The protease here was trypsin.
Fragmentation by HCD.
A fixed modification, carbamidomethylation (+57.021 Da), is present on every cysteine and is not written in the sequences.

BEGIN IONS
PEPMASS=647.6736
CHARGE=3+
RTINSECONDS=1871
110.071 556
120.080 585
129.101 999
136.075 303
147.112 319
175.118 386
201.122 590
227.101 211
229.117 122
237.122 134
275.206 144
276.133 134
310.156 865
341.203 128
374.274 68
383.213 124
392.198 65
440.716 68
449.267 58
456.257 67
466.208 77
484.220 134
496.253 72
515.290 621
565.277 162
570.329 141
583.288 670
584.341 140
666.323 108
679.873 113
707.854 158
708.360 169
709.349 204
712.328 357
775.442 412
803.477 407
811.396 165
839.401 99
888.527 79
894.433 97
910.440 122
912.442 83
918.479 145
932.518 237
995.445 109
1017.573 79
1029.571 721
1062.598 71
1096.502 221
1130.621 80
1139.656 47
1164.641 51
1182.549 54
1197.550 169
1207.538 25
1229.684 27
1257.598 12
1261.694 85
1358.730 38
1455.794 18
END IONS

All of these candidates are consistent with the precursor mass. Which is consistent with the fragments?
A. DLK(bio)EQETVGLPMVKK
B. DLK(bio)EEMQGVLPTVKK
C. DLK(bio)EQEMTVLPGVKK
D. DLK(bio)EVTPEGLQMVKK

DLK(bio)EVTPEGLQMVKK, option D.

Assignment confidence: 0.90
Annotated peaks:
147.112	y1
275.206	y2
374.274	y3
803.477	y7
932.518	y8
1029.571	y9
515.290	y9^2
1130.621	y10
1229.684	y11
1358.730	y12
679.873	y12^2
229.117	b2
583.288	b3
712.328	b4
811.396	b5
912.442	b6
129.101	y1-18
565.277	b3-18
894.433	b6-18
201.122	a2
227.101	int(PE)
466.208	int(K(bio)E-18)
484.220	int(K(bio)E)